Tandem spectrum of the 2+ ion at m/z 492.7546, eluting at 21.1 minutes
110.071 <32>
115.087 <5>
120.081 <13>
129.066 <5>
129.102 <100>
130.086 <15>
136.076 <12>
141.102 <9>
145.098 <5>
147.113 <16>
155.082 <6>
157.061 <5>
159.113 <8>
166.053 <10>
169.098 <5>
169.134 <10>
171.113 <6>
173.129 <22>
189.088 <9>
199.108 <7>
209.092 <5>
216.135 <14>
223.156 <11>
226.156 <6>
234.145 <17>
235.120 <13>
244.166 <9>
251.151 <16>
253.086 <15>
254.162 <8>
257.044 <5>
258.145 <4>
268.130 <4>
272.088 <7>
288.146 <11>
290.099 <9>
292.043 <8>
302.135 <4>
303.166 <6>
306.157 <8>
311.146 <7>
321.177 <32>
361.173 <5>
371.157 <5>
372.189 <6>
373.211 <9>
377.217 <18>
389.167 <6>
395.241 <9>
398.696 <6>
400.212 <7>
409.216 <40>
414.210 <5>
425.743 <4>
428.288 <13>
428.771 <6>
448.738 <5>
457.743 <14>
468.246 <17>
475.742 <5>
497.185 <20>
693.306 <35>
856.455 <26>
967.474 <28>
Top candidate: KSSDVFSSK
Chance of being right: 99%
Error: +2.3 ppm; Matched intensity: 29%; Cleavages seen: 6 of 8; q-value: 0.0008
What each peak is: immonium F = 120.081, y1-H2O = 129.102, y1-NH3 = 130.086, y1 = 147.113, b2-NH3 = 199.108, b2 = 216.135, y2 = 234.145, b3 = 303.166, y3 = 321.177, y4 = 468.246

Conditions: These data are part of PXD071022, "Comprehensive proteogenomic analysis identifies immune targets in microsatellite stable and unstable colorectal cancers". In terms of species, the sample is from Homo sapiens. Sample conditions: material: primary tumor tissue (colon); clinical group: colorectal adenocarcinoma; extract: HLA class I peptides (W6/32 immunoprecipitation). Sample preparation did not include digestion with a protease. The instrument was Orbitrap Ascend.